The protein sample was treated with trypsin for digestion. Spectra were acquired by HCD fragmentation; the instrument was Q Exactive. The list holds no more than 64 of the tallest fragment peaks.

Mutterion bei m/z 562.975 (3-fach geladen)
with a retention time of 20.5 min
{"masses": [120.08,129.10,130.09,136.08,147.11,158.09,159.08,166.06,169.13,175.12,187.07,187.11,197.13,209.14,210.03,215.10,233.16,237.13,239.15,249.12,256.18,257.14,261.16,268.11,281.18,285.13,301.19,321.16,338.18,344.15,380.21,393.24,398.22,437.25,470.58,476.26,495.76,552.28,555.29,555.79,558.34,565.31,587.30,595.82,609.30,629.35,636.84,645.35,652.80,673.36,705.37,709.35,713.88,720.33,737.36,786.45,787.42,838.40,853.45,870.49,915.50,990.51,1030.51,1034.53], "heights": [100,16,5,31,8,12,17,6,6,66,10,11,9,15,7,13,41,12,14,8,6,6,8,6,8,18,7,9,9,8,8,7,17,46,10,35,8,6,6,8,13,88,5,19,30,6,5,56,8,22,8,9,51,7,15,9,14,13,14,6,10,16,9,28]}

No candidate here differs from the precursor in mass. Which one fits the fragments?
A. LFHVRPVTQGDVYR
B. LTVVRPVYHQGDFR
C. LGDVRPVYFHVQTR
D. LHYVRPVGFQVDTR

Option A. Totals of matched b and y ions: 14 for A, 2 for B, 2 for C and 3 for D.

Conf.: secure, 99%
Annotated peaks: 120.08 = F immonium; 136.08 = Y immonium; 158.09 = y1-NH3; 169.13 = internal PV-CO; 175.12 = y1; 187.11 = internal DV-CO; 197.13 = internal PV; 209.14 = internal HV-CO; 215.10 = internal DV; 233.16 = a2; 237.13 = internal HV; 256.18 = internal VR; 257.14 = internal FH-CO; 261.16 = b2; 285.13 = internal FH; 321.16 = y2-NH3; 338.18 = y2; 380.21 = b3-H2O; 393.24 = internal HVR; 398.22 = b3; 437.25 = y3; 476.26 = y12³⁺; 552.28 = y4; 587.30 = y10-NH3²⁺; 595.82 = y10²⁺; 609.30 = y5; 636.84 = y11-NH3²⁺; 645.35 = y11²⁺; 705.37 = y12-NH3²⁺; 713.88 = y12²⁺; 720.33 = y6-NH3; 737.36 = y6; 787.42 = y13²⁺; 838.40 = y7; 1034.53 = y9